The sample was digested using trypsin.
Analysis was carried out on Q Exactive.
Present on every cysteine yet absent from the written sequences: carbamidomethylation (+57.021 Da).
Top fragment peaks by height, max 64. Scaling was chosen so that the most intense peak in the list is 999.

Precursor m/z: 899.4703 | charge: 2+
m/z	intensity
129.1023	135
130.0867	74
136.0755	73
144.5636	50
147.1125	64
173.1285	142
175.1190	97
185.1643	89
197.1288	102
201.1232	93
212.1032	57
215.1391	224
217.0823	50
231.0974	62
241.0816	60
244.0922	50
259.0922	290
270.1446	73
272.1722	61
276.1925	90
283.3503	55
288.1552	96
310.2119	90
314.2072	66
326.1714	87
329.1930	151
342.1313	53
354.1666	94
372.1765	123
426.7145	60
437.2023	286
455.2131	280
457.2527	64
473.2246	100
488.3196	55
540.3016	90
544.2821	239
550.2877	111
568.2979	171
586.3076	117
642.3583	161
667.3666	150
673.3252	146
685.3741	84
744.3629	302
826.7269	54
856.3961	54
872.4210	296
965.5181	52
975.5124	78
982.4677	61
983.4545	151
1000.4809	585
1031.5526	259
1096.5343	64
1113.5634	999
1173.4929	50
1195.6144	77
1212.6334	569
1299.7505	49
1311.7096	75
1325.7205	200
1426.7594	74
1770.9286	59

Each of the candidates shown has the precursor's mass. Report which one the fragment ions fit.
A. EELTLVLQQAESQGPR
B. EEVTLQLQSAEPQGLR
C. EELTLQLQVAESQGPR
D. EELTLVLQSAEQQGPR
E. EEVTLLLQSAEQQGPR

A - EELTLVLQQAESQGPR. Matches (b and y ions) = 18 for A, 2 for B, 14 for C, 15 for D and 9 for E.

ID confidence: very strong, 99%
Annotated peaks: y10+ = 1113.56; y9+ = 1000.48; y11+ = 1212.63; y7+ = 744.36; y8+ = 872.42; b2+ = 259.09; b4-H2O+ = 455.21; y5+ = 544.28; int(LT) = 215.14; y12+ = 1325.72; b5-H2O+ = 568.30; y9-NH3+ = 983.45; y3+ = 329.19; b6-H2O+ = 667.37; y6+ = 673.33; b3+ = 372.18; b5+ = 586.31; int(LT-H2O) = 197.13; b4+ = 473.22; y1+ = 175.12; b3-H2O+ = 354.17; b6+ = 685.37; y11-NH3+ = 1195.61; y13+ = 1426.76; int(TLV) = 314.21; y4+ = 457.25; y10-NH3+ = 1096.53; a2+ = 231.10; y9-H2O+ = 982.47; y2+ = 272.17; b2-H2O+ = 241.08; int(ES) = 217.08